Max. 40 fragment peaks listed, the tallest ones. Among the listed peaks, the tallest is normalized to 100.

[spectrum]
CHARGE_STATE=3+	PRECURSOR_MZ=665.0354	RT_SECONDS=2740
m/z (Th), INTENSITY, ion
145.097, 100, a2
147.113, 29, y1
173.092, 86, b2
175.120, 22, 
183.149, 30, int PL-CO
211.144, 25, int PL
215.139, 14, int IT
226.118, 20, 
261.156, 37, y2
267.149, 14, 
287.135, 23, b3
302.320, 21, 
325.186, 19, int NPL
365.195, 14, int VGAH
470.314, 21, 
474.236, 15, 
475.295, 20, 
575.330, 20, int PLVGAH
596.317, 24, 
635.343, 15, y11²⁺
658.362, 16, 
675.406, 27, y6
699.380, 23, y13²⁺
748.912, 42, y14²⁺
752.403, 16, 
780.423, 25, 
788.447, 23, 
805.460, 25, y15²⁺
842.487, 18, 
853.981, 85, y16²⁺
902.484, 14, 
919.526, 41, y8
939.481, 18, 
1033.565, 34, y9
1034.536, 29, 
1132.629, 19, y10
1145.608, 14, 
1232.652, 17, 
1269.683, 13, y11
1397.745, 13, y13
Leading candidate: TANPLVGAHVNPFSITLNK
Confidence: 99%
Lower-ranked matches: none found
Modifications: none; Monoisotopic mass: 1992.0793 Da; Precursor error: +2.6 ppm; Bond coverage: 12 of 18; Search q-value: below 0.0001; Neutral mass: 1992.084 Da

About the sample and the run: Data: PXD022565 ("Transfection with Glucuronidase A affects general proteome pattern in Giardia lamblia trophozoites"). The sample comes from Giardia duodenalis assemblage B. Recorded for this sample: strain: WBC6; material: trophozoites; genotype: wild type (untransfected); medium: modified TYI-S-33. Enzyme used for proteolysis: trypsin. Note that the data were acquired on Q Exactive HF with HCD fragmentation.